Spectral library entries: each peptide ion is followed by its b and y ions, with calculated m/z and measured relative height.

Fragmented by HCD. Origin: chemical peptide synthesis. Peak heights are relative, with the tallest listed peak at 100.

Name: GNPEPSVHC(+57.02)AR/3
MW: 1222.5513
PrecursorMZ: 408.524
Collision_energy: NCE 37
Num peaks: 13
172.0717 26 b_2
175.1190 27 y_1
246.1561 14 y_2
272.1265 60 y_4^2+
321.6606 9 y_5^2+
365.1767 22 y_6^2+
406.1867 68 y_3
413.7031 40 y_7^2+
543.2456 100 y_4
642.3140 36 y_5
729.3461 70 y_6
826.3988 62 y_7
955.4414 3 y_8

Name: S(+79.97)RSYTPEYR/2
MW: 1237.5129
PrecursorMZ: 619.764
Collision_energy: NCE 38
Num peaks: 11
175.1190 33 y_1
338.1823 100 y_2
411.1388 5 b_3
467.2249 2 y_3
536.2645 2 y_8^2+
564.2776 38 y_4
665.3253 15 y_5
675.2498 3 b_5
828.3887 22 y_6
901.3452 7 b_7
915.4207 10 y_7

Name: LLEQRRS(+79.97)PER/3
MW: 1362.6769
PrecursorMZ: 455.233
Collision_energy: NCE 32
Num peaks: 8
175.1190 64 y_1
227.1754 16 b_2
304.1616 9 y_2
398.7430 16 b_6^2+
401.2143 100 y_3
482.2422 14 b_7^2+
569.2617 24 y_8^2+
625.8037 26 y_9^2+

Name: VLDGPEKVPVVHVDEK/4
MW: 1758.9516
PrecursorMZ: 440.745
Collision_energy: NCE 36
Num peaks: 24
147.1128 37 y_1
213.1598 18 b_2
276.1554 72 y_2
308.1713 2 y_8^3+
314.1585 28 y_5^2+
363.6927 2 y_6^2+
385.2082 4 b_4
391.1823 43 y_3
413.2269 7 y_7^2+
459.2575 3 y_12^3+
461.7533 22 y_8^2+
478.2647 7 y_13^3+
490.2508 52 y_4
511.2875 37 y_9^2+
575.3350 2 y_10^2+
627.3097 100 y_5
726.3781 53 y_6
739.3985 19 b_7
825.4465 15 y_7
838.4669 4 b_8
922.4993 83 y_8
935.5197 7 b_9
1021.5677 10 y_9
1034.5880 3 b_10

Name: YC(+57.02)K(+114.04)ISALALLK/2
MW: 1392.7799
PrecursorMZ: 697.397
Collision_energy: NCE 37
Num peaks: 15
147.1128 59 y_1
260.1969 57 y_2
324.1013 26 b_2
373.2809 29 y_3
444.3181 26 y_4
557.4021 13 y_5
566.2391 31 b_3
615.8655 10 y_10^2+
628.4392 14 y_6
715.4713 100 y_7
828.5553 73 y_8
837.3923 9 b_6
950.4764 6 b_7
1021.5135 13 b_8
1070.6932 24 y_9

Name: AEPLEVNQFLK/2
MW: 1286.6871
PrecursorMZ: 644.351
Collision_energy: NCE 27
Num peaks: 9
147.1128 2 y_1
201.0870 6 b_2
298.1397 1 b_3
544.3110 100 y_9^2+
649.3668 4 y_5
748.4352 7 y_6
877.4778 16 y_7
990.5618 6 y_8
1087.6146 13 y_9

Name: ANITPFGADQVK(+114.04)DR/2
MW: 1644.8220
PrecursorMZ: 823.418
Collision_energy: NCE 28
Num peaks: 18
175.1190 4 y_1
186.0873 20 b_2
290.1459 2 y_2
299.1714 17 b_3
400.2191 26 b_4
532.2838 4 y_3
575.2860 2 y_9^2+
623.8124 54 y_10^2+
631.3522 3 y_4
674.3362 27 y_11^2+
759.4108 8 y_5
874.4377 7 y_6
945.4749 6 y_7
1002.4963 18 y_8
1149.5647 8 y_9
1246.6174 100 y_10
1347.6652 9 y_11
1460.7493 2 y_12

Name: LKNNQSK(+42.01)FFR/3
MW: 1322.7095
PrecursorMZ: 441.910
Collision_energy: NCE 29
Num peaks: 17
175.1190 24 y_1
235.1315 3 y_3^2+
235.6397 4 b_4^2+
242.1863 7 b_2
320.1843 6 y_4^2+
322.1874 36 y_2
356.2292 5 b_3
363.7003 1 y_5^2+
469.2558 100 y_3
598.3307 7 b_5
605.8200 29 y_9^2+
639.3613 40 y_4
685.3628 11 b_6
726.3933 33 y_5
854.4519 4 y_6
968.4948 4 y_7
1082.5377 5 y_8